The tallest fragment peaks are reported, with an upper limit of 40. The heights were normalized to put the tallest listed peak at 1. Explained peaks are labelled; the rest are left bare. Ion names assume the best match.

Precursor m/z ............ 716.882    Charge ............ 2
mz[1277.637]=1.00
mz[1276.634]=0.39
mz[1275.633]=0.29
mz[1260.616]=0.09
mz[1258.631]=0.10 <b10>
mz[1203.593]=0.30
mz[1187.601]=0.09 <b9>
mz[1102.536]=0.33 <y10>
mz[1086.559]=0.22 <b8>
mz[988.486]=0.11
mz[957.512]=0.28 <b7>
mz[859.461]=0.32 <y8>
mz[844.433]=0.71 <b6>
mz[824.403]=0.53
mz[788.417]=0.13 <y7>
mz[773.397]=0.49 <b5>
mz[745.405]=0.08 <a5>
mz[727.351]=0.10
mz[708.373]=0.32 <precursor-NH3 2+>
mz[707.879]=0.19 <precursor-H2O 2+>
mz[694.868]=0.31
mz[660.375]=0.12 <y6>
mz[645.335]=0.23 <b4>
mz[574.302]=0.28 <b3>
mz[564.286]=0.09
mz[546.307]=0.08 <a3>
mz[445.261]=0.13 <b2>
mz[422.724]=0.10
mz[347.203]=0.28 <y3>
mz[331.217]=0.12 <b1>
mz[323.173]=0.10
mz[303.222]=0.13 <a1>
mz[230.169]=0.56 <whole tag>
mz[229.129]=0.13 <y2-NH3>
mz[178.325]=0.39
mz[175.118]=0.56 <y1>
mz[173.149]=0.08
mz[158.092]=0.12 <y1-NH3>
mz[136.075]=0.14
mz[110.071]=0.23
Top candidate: [+229.1629]-TNEAQAIETAR
Match confidence: secure, 99%
Monoisotopic mass: 1431.7521 Da
Share of listed intensity explained: 58%
Bond coverage: 10 of 10
Stretches of unproven order: none

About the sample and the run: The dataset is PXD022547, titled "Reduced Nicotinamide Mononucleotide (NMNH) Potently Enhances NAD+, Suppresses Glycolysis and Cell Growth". The sample is from Homo sapiens. Sample details: material: cultured cells. The peptides come from proteins digested with trypsin. The fragmentation method was HCD, and the measurements were made on Orbitrap Fusion Lumos.